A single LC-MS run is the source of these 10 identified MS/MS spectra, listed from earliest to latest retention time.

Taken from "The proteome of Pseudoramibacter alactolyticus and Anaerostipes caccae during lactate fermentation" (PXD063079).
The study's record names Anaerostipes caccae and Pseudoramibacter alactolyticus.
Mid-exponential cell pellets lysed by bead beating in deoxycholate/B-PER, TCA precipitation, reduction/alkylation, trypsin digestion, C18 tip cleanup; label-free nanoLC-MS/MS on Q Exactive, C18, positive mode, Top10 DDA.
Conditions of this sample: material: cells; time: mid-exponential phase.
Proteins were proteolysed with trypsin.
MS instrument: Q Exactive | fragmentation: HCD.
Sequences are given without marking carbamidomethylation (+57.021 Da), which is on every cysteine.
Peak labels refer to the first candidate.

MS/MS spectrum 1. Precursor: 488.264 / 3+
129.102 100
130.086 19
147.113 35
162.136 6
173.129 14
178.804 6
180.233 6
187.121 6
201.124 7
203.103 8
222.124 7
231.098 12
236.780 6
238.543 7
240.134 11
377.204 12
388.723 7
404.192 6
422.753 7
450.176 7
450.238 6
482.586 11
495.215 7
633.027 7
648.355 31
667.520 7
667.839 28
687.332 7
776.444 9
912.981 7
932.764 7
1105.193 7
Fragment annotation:
m/z 147.113: y(1)
m/z 377.204: y(3)
m/z 648.355: y(6)
m/z 776.444: y(7)
m/z 388.723: y(7)++
m/z 667.839: y(12)++
m/z 687.332: b(6)
m/z 129.102: y(1)-H2O
m/z 130.086: y(1)-NH3
m/z 482.586: precursor-NH3+++
Candidates:
* KTEEAQKGTITEK, probable

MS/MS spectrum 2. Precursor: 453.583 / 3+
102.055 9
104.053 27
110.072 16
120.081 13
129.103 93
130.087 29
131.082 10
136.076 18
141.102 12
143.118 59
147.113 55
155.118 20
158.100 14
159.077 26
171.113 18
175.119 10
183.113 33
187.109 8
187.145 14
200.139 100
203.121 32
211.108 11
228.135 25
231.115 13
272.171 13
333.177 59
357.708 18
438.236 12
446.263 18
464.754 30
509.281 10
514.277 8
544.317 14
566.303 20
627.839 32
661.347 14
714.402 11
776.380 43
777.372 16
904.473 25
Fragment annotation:
m/z 147.113: y(1)
m/z 333.177: y(3)
m/z 446.263: y(4)
m/z 661.347: y(6)
m/z 776.380: y(7)
m/z 904.473: y(8)
m/z 509.281: y(9)++
m/z 566.303: y(10)++
m/z 228.135: b(2)
m/z 129.103: y(1)-H2O
m/z 130.087: y(1)-NH3
m/z 211.108: b(2)-NH3
m/z 438.236: b(4)-NH3
m/z 200.139: a(2)
m/z 143.118: int IG-CO
m/z 171.113: int IG
m/z 102.055: imm E
Candidates:
* NLNLKDNTIGEK, secure

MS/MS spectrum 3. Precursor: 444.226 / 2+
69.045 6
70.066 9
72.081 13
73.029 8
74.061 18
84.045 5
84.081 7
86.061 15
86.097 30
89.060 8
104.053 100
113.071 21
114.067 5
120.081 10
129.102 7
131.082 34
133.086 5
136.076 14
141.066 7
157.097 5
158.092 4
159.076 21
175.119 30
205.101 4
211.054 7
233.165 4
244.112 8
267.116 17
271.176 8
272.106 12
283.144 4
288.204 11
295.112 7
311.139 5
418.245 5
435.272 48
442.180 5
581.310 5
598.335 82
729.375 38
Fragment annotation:
m/z 175.119: y(1)
m/z 288.204: y(2)
m/z 435.272: y(3)
m/z 598.335: y(4)
m/z 729.375: y(5)
m/z 159.076: b(2)
m/z 158.092: y(1)-NH3
m/z 271.176: y(2)-NH3
m/z 418.245: y(3)-NH3
m/z 581.310: y(4)-NH3
m/z 141.066: b(2)-H2O
m/z 272.106: b(3)-H2O
m/z 131.082: a(2)
m/z 267.116: int MY-CO
m/z 283.144: int YF-CO
m/z 295.112: int MY
m/z 311.139: int YF
m/z 442.180: int MYF
m/z 74.061: imm T
m/z 86.097: imm L/I
m/z 104.053: imm M
m/z 120.081: imm F
m/z 136.076: imm Y
Candidates:
* GTMYFIR, secure

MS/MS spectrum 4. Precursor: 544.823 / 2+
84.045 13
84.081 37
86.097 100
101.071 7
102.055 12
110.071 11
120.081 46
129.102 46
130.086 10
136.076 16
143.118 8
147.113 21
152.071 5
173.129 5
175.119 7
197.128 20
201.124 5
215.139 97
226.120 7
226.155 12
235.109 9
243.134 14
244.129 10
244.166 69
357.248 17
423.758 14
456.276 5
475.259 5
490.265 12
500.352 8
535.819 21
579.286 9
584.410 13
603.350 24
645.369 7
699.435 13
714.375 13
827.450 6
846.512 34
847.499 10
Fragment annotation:
m/z 147.113: y(1)
m/z 244.166: y(2)
m/z 357.248: y(3)
m/z 584.410: y(5)
m/z 699.435: y(6)
m/z 846.512: y(7)
m/z 423.758: y(7)++
m/z 243.134: b(2)
m/z 129.102: y(1)-H2O
m/z 130.086: y(1)-NH3
m/z 226.155: y(2)-H2O
m/z 714.375: b(6)-H2O
m/z 102.055: a(1)
m/z 215.139: a(2)
m/z 535.819: precursor-H2O++
m/z 244.129: int DK
m/z 490.265: int FDKV
m/z 84.045: imm E-H2O
m/z 84.081: imm K-NH3
m/z 86.097: imm L/I
m/z 120.081: imm F
Candidates:
* EIFDKVLPK, secure

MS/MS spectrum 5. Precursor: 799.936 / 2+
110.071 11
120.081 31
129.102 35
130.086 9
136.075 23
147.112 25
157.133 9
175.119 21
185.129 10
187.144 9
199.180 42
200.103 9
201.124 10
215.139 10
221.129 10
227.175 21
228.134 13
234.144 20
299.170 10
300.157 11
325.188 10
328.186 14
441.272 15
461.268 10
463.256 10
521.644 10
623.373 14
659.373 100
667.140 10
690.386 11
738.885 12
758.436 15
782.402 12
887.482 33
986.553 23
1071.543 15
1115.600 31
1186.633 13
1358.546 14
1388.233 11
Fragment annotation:
m/z 147.112: y(1)
m/z 234.144: y(2)
m/z 463.256: y(5)
m/z 659.373: y(7)
m/z 758.436: y(8)
m/z 887.482: y(9)
m/z 986.553: y(10)
m/z 1115.600: y(11)
m/z 1186.633: y(12)
m/z 227.175: b(2)
m/z 129.102: y(1)-H2O
m/z 130.086: y(1)-NH3
m/z 199.180: a(2)
m/z 228.134: int VGA
m/z 300.157: int LEG
m/z 325.188: int PVGA
m/z 328.186: int VEV
Candidates:
* LLEGAEVEVPVGATSK, secure

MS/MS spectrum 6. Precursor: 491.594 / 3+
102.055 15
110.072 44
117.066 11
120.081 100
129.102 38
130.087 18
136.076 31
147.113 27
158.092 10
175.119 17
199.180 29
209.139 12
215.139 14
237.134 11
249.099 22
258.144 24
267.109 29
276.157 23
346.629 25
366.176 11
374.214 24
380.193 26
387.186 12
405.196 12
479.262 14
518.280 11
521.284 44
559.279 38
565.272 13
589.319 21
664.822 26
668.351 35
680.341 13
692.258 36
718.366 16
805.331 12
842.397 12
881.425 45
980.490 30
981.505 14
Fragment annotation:
m/z 147.113: y(1)
m/z 276.157: y(2)
m/z 405.196: y(3)
m/z 518.280: y(4)
m/z 589.319: y(5)
m/z 718.366: y(6)
m/z 881.425: y(7)
m/z 980.490: y(8)
m/z 559.279: y(9)++
m/z 680.341: y(11)++
m/z 129.102: y(1)-H2O
m/z 130.087: y(1)-NH3
m/z 258.144: y(2)-H2O
m/z 387.186: y(3)-H2O
m/z 199.180: a(2)
m/z 209.139: int HV-CO
m/z 237.134: int HV
m/z 249.099: int EH-H2O
m/z 267.109: int EH
m/z 366.176: int EHV
m/z 380.193: int LEH
m/z 479.262: int LEHV
m/z 102.055: imm E
m/z 110.072: imm H
m/z 136.076: imm Y
Candidates:
* ILEHVYEALEEK, secure

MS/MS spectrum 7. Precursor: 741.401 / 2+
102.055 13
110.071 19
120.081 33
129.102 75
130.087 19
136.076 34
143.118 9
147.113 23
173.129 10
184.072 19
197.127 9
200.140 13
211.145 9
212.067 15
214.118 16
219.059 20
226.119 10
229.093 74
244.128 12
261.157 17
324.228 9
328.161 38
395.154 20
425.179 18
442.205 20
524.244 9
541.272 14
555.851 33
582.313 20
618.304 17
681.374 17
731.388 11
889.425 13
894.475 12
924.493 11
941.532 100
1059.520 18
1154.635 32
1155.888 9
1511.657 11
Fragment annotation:
m/z 147.113: y(1)
m/z 261.157: y(2)
m/z 618.304: y(5)
m/z 731.388: y(6)
m/z 941.532: y(8)
m/z 1154.635: y(10)
m/z 229.093: b(2)
m/z 328.161: b(3)
m/z 442.205: b(4)
m/z 541.272: b(5)
m/z 129.102: y(1)-H2O
m/z 130.087: y(1)-NH3
m/z 244.128: y(2)-NH3
m/z 924.493: y(8)-NH3
m/z 212.067: b(2)-NH3
m/z 425.179: b(4)-NH3
m/z 524.244: b(5)-NH3
m/z 197.127: int VP
m/z 211.145: int PI
m/z 214.118: int NV
m/z 324.228: int PII
m/z 582.313: int PIIEE
m/z 102.055: imm E
Candidates:
* NNVNVPIIEEVNK, secure

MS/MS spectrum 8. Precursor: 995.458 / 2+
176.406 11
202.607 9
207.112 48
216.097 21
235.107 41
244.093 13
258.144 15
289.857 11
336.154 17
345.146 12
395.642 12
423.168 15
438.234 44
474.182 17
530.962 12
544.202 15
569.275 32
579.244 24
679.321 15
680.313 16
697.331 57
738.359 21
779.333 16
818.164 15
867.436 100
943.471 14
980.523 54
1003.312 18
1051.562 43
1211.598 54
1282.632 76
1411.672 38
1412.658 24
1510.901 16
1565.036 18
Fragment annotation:
m/z 438.234: y(3)
m/z 569.275: y(4)
m/z 697.331: y(5)
m/z 867.436: y(7)
m/z 980.523: y(8)
m/z 1051.562: y(9)
m/z 1211.598: y(10)
m/z 1282.632: y(11)
m/z 1411.672: y(12)
m/z 235.107: b(2)
m/z 336.154: b(3)
m/z 579.244: b(5)
m/z 779.333: b(7)
m/z 258.144: y(2)-NH3
m/z 680.313: y(5)-NH3
m/z 207.112: a(2)
m/z 216.097: int TN
m/z 244.093: int NE
m/z 423.168: int QMY
m/z 474.182: int TNEE
Candidates:
* SFTNEEACALGIQMYQK, secure

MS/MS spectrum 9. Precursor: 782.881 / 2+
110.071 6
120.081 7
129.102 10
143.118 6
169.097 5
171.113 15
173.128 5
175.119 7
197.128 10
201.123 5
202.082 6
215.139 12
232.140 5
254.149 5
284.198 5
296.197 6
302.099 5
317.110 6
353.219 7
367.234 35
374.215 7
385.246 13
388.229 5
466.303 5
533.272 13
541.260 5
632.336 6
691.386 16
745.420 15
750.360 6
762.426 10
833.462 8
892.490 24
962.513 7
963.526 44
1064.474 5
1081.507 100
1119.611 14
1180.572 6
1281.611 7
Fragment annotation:
m/z 175.119: y(1)
m/z 232.140: y(2)
m/z 533.272: y(5)
m/z 632.336: y(6)
m/z 745.420: y(7)
m/z 892.490: y(8)
m/z 963.526: y(9)
m/z 1119.611: y(11)
m/z 202.082: b(2)
m/z 317.110: b(3)
m/z 302.099: int DEG
m/z 385.246: int LVTA
m/z 120.081: imm F
Candidates:
* SNDEGVAFLVTAEGR, probable

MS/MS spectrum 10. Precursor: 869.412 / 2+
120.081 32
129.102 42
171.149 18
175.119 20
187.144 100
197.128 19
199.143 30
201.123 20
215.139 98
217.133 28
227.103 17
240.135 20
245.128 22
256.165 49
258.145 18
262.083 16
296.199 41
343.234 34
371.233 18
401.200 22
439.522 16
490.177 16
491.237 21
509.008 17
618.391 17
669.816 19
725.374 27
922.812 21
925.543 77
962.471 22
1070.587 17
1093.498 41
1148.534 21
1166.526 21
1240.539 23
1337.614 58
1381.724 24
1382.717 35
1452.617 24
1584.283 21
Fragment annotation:
m/z 962.471: y(9)
m/z 1093.498: y(10)
m/z 1337.614: y(12)
m/z 215.139: b(2)
m/z 401.200: b(4)
m/z 129.102: y(1)-H2O
m/z 201.123: y(2)-NH3
m/z 197.128: b(2)-H2O
m/z 187.144: a(2)
m/z 120.081: imm F
Candidates:
* TLADPFMAEDTAAWAK, probable